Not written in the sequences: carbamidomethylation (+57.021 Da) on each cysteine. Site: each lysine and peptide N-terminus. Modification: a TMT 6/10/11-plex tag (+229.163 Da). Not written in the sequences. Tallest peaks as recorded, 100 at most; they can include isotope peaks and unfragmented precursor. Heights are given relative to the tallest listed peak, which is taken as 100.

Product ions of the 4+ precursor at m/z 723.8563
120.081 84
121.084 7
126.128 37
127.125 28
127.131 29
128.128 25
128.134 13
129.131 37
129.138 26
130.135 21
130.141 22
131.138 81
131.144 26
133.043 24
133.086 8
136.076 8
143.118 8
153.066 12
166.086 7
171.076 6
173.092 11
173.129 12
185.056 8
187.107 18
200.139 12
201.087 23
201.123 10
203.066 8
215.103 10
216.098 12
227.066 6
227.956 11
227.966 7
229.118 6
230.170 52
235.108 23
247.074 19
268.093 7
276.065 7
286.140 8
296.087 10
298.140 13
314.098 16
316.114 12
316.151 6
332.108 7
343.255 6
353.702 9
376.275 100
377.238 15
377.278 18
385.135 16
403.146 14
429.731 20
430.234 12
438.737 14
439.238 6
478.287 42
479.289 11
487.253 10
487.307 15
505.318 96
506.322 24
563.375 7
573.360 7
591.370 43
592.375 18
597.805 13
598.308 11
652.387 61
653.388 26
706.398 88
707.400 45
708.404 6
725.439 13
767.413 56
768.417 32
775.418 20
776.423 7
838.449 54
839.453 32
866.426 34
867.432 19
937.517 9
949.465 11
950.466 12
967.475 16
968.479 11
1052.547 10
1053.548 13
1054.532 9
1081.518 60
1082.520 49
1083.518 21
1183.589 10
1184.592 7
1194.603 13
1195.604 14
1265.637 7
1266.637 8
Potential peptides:
* FTIDCTNIAEDSIMDVADFEK (confidence 0.99)
Modified residues: only the fixed ones; Share of listed intensity explained: 86%; Cleavages seen: 17 of 20; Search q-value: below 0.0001; Protein: Large ribosomal subunit protein eL22 (RpL22, P50887); Taxon: Drosophila melanogaster; Neutral mass: 2891.396 Da
Explained peaks:
120.081,imm F
121.084,imm F 13C
126.128,reporter ion
127.125,reporter ion
127.131,reporter ion
128.128,reporter ion
128.134,reporter ion
129.131,reporter ion
129.138,reporter ion
130.135,reporter ion
130.141,reporter ion
131.138,reporter ion
131.144,reporter ion
133.043,imm C(cam)
173.092,AE-CO internal
173.129,SI-CO internal
185.056,DS-H2O internal
187.107,DV-CO internal
201.087,AE internal
201.123,SI internal
203.066,DS internal
215.103,DV internal
216.098,TN internal
229.118,ID internal
230.170,whole tag
247.074,MD internal
276.065,DC internal
286.140,DVA internal
298.140,DSI-H2O internal
314.098,EDS-H2O internal
316.114,AED internal
316.151,DSI internal
332.108,EDS internal
376.275,y1
377.238,b1
377.278,y1 13C
403.146,AEDS internal
478.287,b2
479.289,b2 13C
487.307,y2-H2O
505.318,y2
506.322,y2 13C
563.375,a3
573.360,b3-H2O
591.370,b3
592.375,b3 13C
652.387,y3
653.388,y3 13C
706.398,b4
707.400,b4 13C
708.404,b4 13C2
767.413,y4
768.417,y4 13C
838.449,y5
839.453,y5 13C
866.426,b5
867.432,b5 13C
937.517,y6
949.465,b6-H2O
950.466,b6-H2O 13C
967.475,b6
968.479,b6 13C
1052.547,y7
1053.548,y7 13C
1081.518,b7
1082.520,b7 13C
1083.518,b7 13C2
1183.589,y8
1184.592,y8 13C
1194.603,b8
1195.604,b8 13C
1265.637,b9
1266.637,b9 13C

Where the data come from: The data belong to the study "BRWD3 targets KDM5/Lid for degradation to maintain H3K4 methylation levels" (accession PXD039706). Sample from Drosophila melanogaster. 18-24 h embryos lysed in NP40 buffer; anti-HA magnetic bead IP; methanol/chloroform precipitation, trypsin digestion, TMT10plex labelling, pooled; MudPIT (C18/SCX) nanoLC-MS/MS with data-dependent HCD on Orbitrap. Recorded for this sample: material: embryos; time: 18-24 h after egg laying; extract: anti-HA immunoprecipitation; mixed conditions: BRWD3-HA IP and Oregon-R control IP, 3 replicates each. Proteolysis: trypsin. MS2 spectra: HCD, acquired on Orbitrap Fusion.